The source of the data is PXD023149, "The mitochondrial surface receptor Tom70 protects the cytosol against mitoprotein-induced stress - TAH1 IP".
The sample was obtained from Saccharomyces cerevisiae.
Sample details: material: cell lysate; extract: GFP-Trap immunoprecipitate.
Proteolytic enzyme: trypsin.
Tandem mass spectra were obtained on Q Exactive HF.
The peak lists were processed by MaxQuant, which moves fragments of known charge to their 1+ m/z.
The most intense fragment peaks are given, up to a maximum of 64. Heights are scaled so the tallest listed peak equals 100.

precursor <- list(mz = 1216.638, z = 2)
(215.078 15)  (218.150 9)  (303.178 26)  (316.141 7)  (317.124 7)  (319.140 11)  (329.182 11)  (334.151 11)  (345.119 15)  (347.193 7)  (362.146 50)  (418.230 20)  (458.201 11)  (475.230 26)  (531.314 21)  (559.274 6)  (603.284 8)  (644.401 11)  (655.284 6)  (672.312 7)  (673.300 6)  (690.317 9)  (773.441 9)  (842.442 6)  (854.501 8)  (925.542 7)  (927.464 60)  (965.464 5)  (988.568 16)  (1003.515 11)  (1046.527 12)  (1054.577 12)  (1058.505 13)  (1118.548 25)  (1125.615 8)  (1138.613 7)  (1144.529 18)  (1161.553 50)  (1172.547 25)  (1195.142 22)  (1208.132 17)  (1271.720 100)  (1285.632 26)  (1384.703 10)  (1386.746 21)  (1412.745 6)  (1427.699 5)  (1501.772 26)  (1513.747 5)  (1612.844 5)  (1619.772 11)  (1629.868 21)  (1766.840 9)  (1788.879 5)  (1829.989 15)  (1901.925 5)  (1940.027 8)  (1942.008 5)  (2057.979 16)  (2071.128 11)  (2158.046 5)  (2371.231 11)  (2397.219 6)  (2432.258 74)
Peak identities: {"y2": 218.150, "y3": 347.193, "y4": 418.230, "y5": 531.314, "y6": 644.401, "y7": 773.441, "y9": 988.568, "y12": 1271.720, "y13": 1386.746, "y14": 1501.772, "y15": 1629.868, "y17": 1829.989, "y19": 2071.128, "b2": 215.078, "b3": 362.146, "b4": 475.230, "b5": 603.284, "b6": 690.317, "b9": 1046.527, "b10": 1161.553, "b16": 1788.879, "y3-H2O": 329.182, "y15-NH3": 1612.844, "y18-H2O": 1940.027, "b3-NH3": 345.119, "b4-NH3": 458.201, "b6-H2O": 672.312, "b6-NH3": 673.300, "b10-NH3": 1144.529, "a3": 334.151, "p-NH3^2": 1208.132, "p": 2432.258}
Hits:
#1 [Carbamyl]-NGFIQSLKDDPSVSKEILAEAK (prob. 0.80)
#2 something else (prob. 0.20)
Measured neutral mass: 2431.261 Da